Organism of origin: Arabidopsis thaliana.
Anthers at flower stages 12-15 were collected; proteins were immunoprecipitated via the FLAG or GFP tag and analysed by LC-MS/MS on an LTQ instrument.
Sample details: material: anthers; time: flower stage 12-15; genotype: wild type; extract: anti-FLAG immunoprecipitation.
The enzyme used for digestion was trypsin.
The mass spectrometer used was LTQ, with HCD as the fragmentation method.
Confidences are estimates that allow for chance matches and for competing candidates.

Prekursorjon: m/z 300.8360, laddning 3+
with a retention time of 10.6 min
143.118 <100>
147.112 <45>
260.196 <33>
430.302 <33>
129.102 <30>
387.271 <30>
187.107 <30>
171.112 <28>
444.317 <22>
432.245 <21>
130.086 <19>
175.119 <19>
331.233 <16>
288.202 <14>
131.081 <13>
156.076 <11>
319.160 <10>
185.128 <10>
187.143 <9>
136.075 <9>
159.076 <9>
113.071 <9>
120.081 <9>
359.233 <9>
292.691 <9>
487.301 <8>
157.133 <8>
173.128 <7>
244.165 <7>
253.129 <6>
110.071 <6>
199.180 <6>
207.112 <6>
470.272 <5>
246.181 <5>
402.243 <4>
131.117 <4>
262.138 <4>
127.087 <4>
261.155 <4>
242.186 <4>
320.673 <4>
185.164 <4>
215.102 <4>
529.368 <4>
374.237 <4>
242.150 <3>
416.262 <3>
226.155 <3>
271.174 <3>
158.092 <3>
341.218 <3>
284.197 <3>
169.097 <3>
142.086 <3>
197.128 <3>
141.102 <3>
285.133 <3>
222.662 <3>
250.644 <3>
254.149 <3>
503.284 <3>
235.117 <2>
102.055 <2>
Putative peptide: IFHNELK (60%)
Measured neutral mass: 899.486 Da
Assigned peaks:
102.055 → imm(E)
110.071 → imm(H)
120.081 → imm(F)
129.102 → y1-H2O
130.086 → y1-NH3
147.112 → y1
242.186 → y2-H2O
260.196 → y2
261.155 → b2
320.673 → y5++
503.284 → y4